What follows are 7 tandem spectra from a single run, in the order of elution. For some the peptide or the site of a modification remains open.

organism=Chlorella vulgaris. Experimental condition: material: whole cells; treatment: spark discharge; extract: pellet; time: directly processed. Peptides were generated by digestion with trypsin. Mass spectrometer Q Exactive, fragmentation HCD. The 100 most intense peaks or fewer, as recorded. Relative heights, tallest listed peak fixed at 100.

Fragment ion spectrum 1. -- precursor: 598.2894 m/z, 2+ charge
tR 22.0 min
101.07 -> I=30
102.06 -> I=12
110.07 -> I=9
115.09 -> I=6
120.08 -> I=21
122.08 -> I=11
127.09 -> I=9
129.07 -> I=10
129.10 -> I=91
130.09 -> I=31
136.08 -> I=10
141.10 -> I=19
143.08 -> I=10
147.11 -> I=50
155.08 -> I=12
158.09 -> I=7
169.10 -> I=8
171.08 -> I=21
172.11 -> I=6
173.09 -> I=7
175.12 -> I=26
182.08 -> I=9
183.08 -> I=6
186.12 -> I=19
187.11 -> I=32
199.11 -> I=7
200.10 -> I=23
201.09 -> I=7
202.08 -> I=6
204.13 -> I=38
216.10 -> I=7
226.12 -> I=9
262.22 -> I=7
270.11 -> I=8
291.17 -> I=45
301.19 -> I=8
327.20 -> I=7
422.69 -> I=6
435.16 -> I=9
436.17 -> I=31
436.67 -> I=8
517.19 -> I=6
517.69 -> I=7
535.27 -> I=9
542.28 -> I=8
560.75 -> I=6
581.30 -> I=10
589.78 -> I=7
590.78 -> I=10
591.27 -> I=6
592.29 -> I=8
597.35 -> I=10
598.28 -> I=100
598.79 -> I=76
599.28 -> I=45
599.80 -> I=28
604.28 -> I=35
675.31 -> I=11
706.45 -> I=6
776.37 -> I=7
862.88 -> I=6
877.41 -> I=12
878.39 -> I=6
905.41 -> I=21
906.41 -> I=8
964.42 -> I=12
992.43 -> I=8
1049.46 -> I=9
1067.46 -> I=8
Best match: [Carbamidomethyl]-RAGFDATESGK
Chance of being right: 0.65
Peak assignments: 147.11 y1, 204.13 y2, 291.17 y3, 592.29 y6, 604.28 b5, 675.31 b6, 776.37 b7, 905.41 b8, 992.43 b9, 1049.46 b10, 129.10 y1-H2O, 130.09 y1-NH3, 186.12 y2-H2O, 187.11 y2-NH3, 964.42 y10-H2O, 877.41 a8, 589.78 parent-NH3^2+, 102.06 Imm-E, 120.08 Imm-F, 906.41 b8 iso1

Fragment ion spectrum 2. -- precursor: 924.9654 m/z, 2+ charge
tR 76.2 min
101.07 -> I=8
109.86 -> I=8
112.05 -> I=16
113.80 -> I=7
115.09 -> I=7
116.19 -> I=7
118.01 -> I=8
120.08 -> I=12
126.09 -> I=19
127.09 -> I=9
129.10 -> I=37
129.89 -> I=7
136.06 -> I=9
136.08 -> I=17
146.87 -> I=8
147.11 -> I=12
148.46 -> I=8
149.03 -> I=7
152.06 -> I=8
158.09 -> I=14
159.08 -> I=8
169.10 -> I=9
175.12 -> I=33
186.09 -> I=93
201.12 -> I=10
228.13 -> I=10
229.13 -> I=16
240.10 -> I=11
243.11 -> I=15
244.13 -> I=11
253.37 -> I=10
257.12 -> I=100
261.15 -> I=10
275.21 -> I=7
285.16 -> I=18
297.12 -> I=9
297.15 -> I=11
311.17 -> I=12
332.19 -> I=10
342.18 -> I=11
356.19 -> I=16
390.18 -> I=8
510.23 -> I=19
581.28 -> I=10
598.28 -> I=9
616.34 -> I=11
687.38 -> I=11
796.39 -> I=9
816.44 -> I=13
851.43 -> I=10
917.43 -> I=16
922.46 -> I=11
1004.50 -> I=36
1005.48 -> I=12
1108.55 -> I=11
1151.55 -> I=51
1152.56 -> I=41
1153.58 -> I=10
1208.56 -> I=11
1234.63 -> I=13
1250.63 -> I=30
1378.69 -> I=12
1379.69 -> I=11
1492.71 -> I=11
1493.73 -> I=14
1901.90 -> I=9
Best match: NAAVNGAVFSTEAGNLANK as its M+1 isotope
Chance of being right: 0.98
Calculated mass: 1846.9173 Da | Order taken from the database: N1-A2, G6-A7, S10-E12, G14-L16
Peak assignments: 147.11 y1, 261.15 y2, 332.19 y3, 616.34 y6, 687.38 y7, 1004.50 y10, 1151.55 y11, 1250.63 y12, 1378.69 y14, 1492.71 y15, 186.09 b2, 257.12 b3, 356.19 b4, 598.28 b7, 129.10 y1-H2O, 244.13 y2-NH3, 240.10 b3-NH3, 510.23 b6-NH3, 158.09 a2, 229.13 a3, 228.13 int. NL, 243.11 int. NGA, 285.16 int. AVN, 342.18 int. AVNG, 120.08 Imm-F, 1379.69 y14 iso1

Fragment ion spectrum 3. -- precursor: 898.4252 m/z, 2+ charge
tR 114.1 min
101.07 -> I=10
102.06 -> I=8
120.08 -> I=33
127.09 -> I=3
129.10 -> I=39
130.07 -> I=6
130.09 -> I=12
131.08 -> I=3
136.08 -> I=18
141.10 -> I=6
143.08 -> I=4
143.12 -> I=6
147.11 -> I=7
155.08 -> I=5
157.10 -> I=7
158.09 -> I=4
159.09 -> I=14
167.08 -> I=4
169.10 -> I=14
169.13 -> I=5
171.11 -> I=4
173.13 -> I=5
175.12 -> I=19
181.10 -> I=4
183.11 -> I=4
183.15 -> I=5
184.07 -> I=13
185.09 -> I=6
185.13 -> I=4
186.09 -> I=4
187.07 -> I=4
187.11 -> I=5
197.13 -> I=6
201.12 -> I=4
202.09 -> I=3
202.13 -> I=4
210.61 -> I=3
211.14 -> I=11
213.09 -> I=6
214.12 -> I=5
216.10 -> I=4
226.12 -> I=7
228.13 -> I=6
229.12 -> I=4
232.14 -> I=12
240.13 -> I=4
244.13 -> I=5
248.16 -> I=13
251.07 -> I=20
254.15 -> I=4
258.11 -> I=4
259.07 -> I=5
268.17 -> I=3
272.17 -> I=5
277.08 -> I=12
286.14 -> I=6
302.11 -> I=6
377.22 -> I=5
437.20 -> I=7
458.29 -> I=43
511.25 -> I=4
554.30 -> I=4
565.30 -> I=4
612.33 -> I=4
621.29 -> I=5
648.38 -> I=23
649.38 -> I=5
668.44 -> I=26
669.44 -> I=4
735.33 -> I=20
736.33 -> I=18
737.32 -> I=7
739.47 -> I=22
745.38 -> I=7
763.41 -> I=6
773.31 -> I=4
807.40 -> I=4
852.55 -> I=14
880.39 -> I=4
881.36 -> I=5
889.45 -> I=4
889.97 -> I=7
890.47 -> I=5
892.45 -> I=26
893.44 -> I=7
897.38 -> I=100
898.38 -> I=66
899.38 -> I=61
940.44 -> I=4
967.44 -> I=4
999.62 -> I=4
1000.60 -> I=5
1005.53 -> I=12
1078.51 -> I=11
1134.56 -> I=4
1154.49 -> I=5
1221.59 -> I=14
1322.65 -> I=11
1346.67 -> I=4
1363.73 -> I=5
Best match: WDATTSEIEN[Deamidated]GVFLGR
Chance of being right: 0.99
Calculated mass: 1794.8424 Da | Precursor error: -3.7 ppm | Order taken from the database: W1-D2, A3-T4, G11-L14
Peak assignments: 175.12 y1, 232.14 y2, 648.38 y6, 763.41 y7, 892.45 y8, 1005.53 y9, 1134.56 y10, 1221.59 y11, 1322.65 y12, 302.11 b2, 158.09 y1-NH3, 773.31 b7-H2O, 102.06 Imm-E, 120.08 Imm-F, 159.09 Imm-W

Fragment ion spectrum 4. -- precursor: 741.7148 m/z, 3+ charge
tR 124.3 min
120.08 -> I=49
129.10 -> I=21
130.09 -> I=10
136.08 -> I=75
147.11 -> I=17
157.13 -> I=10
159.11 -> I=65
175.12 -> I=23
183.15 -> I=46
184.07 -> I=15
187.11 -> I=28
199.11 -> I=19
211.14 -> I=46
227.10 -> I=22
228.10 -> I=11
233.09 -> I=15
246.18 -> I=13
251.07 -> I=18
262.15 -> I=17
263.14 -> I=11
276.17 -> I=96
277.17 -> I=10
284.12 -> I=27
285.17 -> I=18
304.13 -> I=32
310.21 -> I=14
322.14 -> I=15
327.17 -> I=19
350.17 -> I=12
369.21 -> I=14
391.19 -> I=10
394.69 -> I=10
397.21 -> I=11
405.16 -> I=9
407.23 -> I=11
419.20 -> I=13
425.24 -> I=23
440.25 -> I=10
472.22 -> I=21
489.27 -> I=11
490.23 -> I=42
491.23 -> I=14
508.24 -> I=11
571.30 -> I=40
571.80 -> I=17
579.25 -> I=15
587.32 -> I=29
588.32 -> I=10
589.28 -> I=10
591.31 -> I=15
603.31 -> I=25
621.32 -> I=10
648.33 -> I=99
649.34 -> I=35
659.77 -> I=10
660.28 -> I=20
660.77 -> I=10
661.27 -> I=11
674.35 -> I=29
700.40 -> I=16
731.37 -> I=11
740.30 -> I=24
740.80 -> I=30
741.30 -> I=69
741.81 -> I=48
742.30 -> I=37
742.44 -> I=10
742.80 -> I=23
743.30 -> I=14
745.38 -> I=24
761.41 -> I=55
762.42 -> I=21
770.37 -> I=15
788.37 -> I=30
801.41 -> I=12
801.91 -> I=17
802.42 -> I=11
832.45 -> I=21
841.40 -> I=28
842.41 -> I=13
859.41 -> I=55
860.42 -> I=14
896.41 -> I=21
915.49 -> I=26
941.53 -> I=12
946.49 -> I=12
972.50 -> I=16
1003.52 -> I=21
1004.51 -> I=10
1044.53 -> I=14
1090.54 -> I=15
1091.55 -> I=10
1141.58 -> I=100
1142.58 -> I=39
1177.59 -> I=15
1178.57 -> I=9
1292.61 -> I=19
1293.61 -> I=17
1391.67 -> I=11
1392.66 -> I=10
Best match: SVYSAIPLVDSSGNALGSLDTR as its M+1 isotope
Chance of being right: 0.99
Calculated mass: 2221.1226 Da | Order taken from the database: S1-V2, S4-A5, P7-L8, S18-L19
Peak assignments: 175.12 y1, 276.17 y2, 391.19 y3, 591.31 y5, 648.33 y6, 761.41 y7, 832.45 y8, 946.49 y9, 1003.52 y10, 1090.54 y11, 1177.59 y12, 1292.61 y13, 1391.67 y14, 801.41 y16^2+, 187.11 b2, 350.17 b3, 508.24 b5, 621.32 b6, 419.20 b4-H2O, 490.23 b5-H2O, 603.31 b6-H2O, 159.11 a2, 304.13 int. YSA-H2O, 310.21 int. PLV, 322.14 int. YSA, 369.21 int. SAIP, 425.24 int. PLVD, 136.08 Imm-Y, 277.17 y2 iso1, 491.23 b5-H2O iso1, 649.34 y6 iso1, 762.42 y7 iso1, 801.91 y16^2+ iso1, 802.42 y16^2+ iso2, 1004.51 y10 iso1, 1091.55 y11 iso1, 1293.61 y13 iso1, 1392.66 y14 iso1

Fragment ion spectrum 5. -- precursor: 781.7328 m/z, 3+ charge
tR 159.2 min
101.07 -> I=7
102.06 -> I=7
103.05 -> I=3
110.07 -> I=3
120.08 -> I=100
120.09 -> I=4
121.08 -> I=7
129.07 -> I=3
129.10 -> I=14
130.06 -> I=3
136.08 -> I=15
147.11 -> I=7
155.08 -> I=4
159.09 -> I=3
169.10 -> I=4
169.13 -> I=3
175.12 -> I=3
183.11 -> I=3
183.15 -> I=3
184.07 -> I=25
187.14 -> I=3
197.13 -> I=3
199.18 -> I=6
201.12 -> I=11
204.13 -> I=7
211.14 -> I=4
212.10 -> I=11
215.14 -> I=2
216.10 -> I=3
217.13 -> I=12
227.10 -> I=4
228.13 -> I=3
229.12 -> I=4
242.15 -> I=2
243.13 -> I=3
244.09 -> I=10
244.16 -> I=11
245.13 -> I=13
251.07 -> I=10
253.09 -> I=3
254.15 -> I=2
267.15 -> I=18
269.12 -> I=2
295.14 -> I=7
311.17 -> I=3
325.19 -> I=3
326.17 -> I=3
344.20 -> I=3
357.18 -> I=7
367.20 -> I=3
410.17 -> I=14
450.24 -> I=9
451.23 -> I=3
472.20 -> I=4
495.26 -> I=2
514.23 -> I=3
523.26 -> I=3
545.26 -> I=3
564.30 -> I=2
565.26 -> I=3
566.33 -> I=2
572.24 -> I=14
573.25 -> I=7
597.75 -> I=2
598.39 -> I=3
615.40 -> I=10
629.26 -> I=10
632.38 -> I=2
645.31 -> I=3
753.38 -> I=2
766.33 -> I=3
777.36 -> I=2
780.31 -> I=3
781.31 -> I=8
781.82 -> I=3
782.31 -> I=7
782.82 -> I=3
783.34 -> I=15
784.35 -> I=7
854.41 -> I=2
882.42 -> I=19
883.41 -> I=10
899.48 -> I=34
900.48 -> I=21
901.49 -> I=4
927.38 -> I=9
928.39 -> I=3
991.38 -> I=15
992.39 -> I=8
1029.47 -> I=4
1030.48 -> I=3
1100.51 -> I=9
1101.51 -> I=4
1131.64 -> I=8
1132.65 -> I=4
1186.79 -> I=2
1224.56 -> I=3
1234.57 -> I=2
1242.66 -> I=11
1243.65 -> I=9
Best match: HDVGYPGGVFAPFVPGNLEELK as its M+1 isotope
Chance of being right: 0.80
Peak assignments: 147.11 y1, 899.48 y8, 450.24 y8^2+, 1242.66 y11, 253.09 b2, 572.24 b5, 783.34 b8, 882.42 b9, 1029.47 b10, 1100.51 b11, 129.10 y1-H2O, 564.30 y10-H2O^2+, 854.41 a9, 212.10 int. PGG, 254.15 int. VPG, 269.12 int. PGN, 311.17 int. PGGV, 344.20 int. PFV, 357.18 int. NLE, 102.06 Imm-E, 110.07 Imm-H, 120.08 Imm-F, 136.08 Imm-Y, 121.08 Imm-F iso1, 573.25 b5 iso1, 784.35 b8 iso1, 900.48 y8 iso1, 901.49 y8 iso2, 1030.48 b10 iso1, 1101.51 b11 iso1

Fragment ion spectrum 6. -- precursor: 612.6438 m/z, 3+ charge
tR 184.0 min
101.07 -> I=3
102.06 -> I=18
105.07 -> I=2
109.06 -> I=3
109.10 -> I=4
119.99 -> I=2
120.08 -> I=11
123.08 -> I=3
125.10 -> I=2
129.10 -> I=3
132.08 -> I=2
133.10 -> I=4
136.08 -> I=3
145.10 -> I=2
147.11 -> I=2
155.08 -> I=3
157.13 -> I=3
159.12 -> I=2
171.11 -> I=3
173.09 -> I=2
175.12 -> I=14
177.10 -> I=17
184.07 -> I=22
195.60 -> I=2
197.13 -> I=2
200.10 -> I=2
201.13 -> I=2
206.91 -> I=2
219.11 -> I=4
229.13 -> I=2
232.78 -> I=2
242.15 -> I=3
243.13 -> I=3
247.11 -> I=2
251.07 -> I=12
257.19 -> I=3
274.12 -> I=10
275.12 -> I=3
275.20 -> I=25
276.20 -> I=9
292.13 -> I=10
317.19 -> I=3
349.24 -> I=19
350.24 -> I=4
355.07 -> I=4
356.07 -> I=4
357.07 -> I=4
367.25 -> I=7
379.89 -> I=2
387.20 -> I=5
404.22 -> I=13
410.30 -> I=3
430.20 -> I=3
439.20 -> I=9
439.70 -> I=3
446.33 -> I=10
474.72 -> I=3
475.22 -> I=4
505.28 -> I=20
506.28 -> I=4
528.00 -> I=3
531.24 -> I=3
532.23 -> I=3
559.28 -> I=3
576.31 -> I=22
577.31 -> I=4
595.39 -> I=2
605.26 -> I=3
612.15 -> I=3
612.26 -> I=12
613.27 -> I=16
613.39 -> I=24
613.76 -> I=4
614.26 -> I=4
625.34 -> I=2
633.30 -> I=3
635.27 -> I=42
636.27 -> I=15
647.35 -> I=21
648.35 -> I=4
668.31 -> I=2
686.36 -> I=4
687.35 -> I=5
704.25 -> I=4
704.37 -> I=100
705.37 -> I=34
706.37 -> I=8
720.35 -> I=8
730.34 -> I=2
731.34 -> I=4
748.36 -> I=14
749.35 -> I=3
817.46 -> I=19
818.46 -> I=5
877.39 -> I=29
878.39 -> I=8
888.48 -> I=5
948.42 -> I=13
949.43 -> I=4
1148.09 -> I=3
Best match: [Carbamidomethyl]-FSLDDIEAAIGAATSAAR
Chance of being right: 0.75
Peak assignments: 175.12 y1, 317.19 y3, 404.22 y4, 505.28 y5, 576.31 y6, 647.35 y7, 704.37 y8, 817.46 y9, 888.48 y10, 292.13 b2, 635.27 b5, 748.36 b6, 877.39 b7, 948.42 b8, 229.13 y2-NH3, 559.28 y6-NH3, 686.36 y8-H2O, 687.35 y8-NH3, 274.12 b2-H2O, 387.20 b3-H2O, 730.34 b6-H2O, 177.10 a1, 720.35 a6, 155.08 int. AT-H2O, 173.09 int. AT, 200.10 int. GAA, 201.13 int. SL, 242.15 int. AIG, 243.13 int. IE, 102.06 Imm-E, 120.08 Imm-F, 275.12 b2-H2O iso1, 506.28 y5 iso1, 577.31 y6 iso1, 636.27 b5 iso1, 648.35 y7 iso1, 705.37 y8 iso1, 706.37 y8 iso2, 818.46 y9 iso1, 878.39 b7 iso1, 949.43 b8 iso1

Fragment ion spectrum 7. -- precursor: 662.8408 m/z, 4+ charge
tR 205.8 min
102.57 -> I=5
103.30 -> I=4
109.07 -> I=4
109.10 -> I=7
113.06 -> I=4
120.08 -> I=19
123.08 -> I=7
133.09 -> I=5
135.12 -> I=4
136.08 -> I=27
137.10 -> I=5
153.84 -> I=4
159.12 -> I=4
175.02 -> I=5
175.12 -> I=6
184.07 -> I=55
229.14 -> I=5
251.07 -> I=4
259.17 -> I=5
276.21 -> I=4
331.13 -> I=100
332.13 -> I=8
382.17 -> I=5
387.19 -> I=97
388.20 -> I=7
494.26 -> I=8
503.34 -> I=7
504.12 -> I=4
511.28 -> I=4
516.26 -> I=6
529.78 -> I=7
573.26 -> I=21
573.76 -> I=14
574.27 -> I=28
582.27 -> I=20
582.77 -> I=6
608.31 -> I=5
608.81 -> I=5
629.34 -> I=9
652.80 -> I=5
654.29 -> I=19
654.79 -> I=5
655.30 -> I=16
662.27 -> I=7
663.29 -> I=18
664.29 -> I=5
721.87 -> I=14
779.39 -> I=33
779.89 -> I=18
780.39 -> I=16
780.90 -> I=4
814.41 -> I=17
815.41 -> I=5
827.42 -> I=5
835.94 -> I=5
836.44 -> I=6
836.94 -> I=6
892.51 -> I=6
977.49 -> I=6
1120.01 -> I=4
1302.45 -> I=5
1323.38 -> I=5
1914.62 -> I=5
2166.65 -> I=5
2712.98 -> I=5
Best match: RPDFIANYIDNLIDWNRVEQR as its M+1 isotope
Chance of being right: 0.90
Calculated mass: 2646.3303 Da | Order taken from the database: R1-F4, A6-N7, N11-L12, I13-D14, W15-Q20
Peak assignments: 175.12 y1, 494.26 y7^2+, 608.31 y9^2+, 721.87 y11^2+, 779.39 y12^2+, 835.94 y13^2+, 516.26 b4, 629.34 b5, 814.41 b7, 977.49 b8, 827.42 y13-NH3^2+, 120.08 Imm-F, 136.08 Imm-Y, 608.81 y9^2+ iso1, 779.89 y12^2+ iso1, 780.39 y12^2+ iso2, 780.90 y12^2+ iso3, 815.41 b7 iso1, 836.44 y13^2+ iso1, 836.94 y13^2+ iso2